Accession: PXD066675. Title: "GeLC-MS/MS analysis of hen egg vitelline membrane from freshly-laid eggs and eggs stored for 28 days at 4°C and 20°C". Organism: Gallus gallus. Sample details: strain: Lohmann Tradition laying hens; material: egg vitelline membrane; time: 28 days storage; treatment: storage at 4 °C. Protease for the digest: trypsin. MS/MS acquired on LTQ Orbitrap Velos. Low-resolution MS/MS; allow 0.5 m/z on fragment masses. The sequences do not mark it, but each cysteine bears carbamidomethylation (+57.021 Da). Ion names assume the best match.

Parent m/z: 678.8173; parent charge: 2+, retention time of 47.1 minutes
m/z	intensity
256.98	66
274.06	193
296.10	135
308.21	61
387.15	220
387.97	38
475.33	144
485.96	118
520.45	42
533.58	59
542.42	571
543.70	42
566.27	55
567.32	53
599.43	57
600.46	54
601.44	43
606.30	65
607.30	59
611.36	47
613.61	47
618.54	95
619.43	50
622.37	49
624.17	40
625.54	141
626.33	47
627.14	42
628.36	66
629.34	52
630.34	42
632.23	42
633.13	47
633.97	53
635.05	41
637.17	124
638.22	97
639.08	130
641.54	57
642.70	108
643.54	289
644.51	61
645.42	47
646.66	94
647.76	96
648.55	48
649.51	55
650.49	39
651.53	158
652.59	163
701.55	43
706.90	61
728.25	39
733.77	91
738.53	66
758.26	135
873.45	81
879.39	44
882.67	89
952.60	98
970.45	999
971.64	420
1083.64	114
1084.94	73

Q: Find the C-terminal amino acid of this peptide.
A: It is lysine (K).

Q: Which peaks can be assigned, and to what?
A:
y4	475.33
y7 +GPE	758.26
y8 +D	873.45
y9 +P	970.45
y9^2	485.96
y10 +L	1083.64
y10^2	542.42
y11^2 +C	622.37
b2 +LC	274.06
b3 +L	387.15
b5 +PD	599.43
b8 +GPE	882.67
a6	628.36
b3+i	387.97
y9+i	971.64

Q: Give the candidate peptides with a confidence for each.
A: LCLPDGPEPCAK
Match confidence: confident

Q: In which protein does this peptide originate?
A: Uromodulin (UMOD, A0A8V0ZX78), residues 327 to 338; the same sequence is also encoded elsewhere (other genes: 1).

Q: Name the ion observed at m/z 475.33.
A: The peak at m/z 475.33 belongs to y4, i.e. the last 4 residues (PCAK), charge 1+.

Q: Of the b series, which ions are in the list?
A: b2, b3, b5 and b8.

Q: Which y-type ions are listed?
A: y4, y7, y8, y9, y10 and y11.